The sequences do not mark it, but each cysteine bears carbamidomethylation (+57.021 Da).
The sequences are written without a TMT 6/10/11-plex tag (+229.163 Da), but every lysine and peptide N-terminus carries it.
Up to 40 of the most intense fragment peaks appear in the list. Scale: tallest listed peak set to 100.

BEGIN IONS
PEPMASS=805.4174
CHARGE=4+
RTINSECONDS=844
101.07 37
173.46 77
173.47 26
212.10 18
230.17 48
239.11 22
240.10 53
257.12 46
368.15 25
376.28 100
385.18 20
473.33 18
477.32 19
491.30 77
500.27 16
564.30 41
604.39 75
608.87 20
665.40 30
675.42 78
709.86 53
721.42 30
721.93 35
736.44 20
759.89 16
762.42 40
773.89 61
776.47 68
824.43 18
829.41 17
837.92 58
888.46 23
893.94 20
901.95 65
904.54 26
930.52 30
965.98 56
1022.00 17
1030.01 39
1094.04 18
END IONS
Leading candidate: RGYHQQQYQQQQQQQQQTALDK (confidence 99%)
Modifications: only the fixed ones
Elemental formula: C131[13C]8H218N42[15N]2O44
Theoretical neutral mass: 3217.6383 Da
Precursor mass error: +0.7 ppm
Bonds covered: 15 of 21
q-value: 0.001
Protein: Polyphosphoinositide phosphatase-like protein (CTHT_0034000, G0S632)
Precursor neutral mass: 3217.640 Da
Assigned peaks: imm Q (101.07) | whole tag (230.17) | internal-QQ (257.12) | y1 (376.28) | internal-QQQ (385.18) | y2 (491.30) | b6^2 (500.27) | b7^2 (564.30) | y3 (604.39) | y4 (675.42) | b9^2 (709.86) | b10^2 (773.89) | y5 (776.47) | b11-NH3^2 (829.41) | b11^2 (837.92) | b12^2 (901.95) | y6 (904.54) | b13^2 (965.98) | b14^2 (1030.01) | b15^2 (1094.04)

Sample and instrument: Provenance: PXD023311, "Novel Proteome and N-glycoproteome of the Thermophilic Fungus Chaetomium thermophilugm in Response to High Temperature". The analysed material came from Thermochaetoides thermophila. Recorded for this sample: strain: CGMCC 3.17990; material: mycelium; medium: CCM medium; time: 3 days growth; temperature: 30, 50 and 55 °C mixed in one TMT set; fraction: 4. Peptides were produced with trypsin as the protease. Recorded with HCD fragmentation (instrument: Q Exactive Plus).